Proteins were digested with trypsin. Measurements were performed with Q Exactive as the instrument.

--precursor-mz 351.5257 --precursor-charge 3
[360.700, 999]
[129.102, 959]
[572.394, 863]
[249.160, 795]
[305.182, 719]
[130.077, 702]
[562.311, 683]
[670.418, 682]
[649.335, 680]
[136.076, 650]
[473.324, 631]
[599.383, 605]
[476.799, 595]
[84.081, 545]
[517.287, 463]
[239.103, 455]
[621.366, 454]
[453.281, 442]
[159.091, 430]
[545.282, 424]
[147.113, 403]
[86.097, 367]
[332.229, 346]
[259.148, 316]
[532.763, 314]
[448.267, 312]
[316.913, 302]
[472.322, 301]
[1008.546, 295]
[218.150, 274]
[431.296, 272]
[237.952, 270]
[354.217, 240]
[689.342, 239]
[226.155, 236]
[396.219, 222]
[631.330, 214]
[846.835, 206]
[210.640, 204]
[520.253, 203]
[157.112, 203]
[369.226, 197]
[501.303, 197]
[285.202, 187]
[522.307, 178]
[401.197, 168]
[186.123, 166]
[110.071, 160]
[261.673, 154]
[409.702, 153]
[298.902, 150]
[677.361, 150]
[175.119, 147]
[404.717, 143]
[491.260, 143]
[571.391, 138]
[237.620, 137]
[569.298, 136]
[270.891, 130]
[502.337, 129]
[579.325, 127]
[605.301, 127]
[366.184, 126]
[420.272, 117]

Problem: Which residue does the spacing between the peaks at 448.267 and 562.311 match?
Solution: A difference of 114.044 is observed; it matches asparagine (N), residue mass 114.043.

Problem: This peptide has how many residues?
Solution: Residues: 8.

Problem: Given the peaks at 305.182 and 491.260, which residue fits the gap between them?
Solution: The gap is 186.078, which matches tryptophan (W), residue mass 186.079.

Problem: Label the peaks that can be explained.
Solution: 147.113 = y1, 218.150 = y2, 305.182 = y3, 491.260 = y4, 605.301 = y5, 285.202 = b2, 448.267 = b3, 562.311 = b4, 129.102 = y1-H2O, 237.620 = y4-NH3^2, 545.282 = b4-NH3, 366.184 = b5-NH3^2, 409.702 = b6-NH3^2, 420.272 = a3, 84.081 = imm(K-NH3), 136.076 = imm(Y), 159.091 = imm(W)

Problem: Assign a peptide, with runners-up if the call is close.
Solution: RKYNWSAK, 0.99